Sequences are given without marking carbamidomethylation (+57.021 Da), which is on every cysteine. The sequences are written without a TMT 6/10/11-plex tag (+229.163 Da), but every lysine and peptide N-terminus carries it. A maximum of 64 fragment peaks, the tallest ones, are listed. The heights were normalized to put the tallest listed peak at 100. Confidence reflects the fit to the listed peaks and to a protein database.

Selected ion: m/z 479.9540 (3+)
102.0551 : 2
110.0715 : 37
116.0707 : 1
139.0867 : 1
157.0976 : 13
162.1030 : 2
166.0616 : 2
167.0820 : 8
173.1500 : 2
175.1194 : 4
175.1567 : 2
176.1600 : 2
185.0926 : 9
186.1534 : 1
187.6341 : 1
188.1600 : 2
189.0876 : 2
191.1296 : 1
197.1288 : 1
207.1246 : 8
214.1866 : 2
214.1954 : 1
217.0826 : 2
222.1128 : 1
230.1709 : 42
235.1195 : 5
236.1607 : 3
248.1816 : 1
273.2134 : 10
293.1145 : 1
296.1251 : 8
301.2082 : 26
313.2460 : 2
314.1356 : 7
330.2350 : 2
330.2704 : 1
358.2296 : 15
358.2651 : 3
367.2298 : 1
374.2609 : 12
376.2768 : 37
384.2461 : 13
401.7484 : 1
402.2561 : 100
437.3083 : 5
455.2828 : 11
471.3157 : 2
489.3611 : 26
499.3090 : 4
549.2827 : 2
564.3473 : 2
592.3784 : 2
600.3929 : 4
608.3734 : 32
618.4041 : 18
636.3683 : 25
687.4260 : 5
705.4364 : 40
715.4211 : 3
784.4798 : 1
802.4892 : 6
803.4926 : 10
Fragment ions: imm. E at 102.0551, imm. H at 110.0715, int. PS-CO at 157.0976, int. PS-H2O at 167.0820, int. PS at 185.0926, int. SE-CO at 189.0876, int. PH-CO at 207.1246, int. SE at 217.0826, whole tag at 230.1709, int. PH at 235.1195, a1 at 273.2134, int. PSE-H2O at 296.1251, b1 at 301.2082, int. PSE at 314.1356, y1-H2O at 358.2651, a2 at 374.2609, y1 at 376.2768, b2-H2O at 384.2461, y5(2+) at 401.7484, b2 at 402.2561, a3 at 471.3157, y2 at 489.3611, b3 at 499.3090, y3-H2O at 600.3929, a4 at 608.3734, y3 at 618.4041, b4 at 636.3683, y4-H2O at 687.4260, y4 at 705.4364, y5-H2O at 784.4798, y5 at 802.4892
Best hit: ATPHPSELK
Probability: 0.99
Formula: C59[13C]8H110N14[15N]2O18
Calculated mass: 1436.8393 Da
Precursor error: +0.6 ppm
Explained intensity: 85%
From protein: Protein scribble homolog (SCRIB, Q14160)
Residues: 474-482
Species: Homo sapiens
Observed mass: 1436.840 Da
Residues whose order the peaks leave open: none

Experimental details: The sample was prepared from Homo sapiens. Sample conditions: strain: iPSC line with NKX2-1 GFP and SFTPC tdTomato reporters; material: iPSC-derived alveolar epithelial type 2 cells; genotype: doxycycline-inducible KRAS G12D in AAVS1; extract: whole proteome; tmt mix: doxycycline vs vehicle. Proteolytic enzyme: trypsin. The spectra were recorded on Q Exactive HF-X. Peaks come from MaxQuant's processed lists, in which most multiply charged fragments are given as 1+.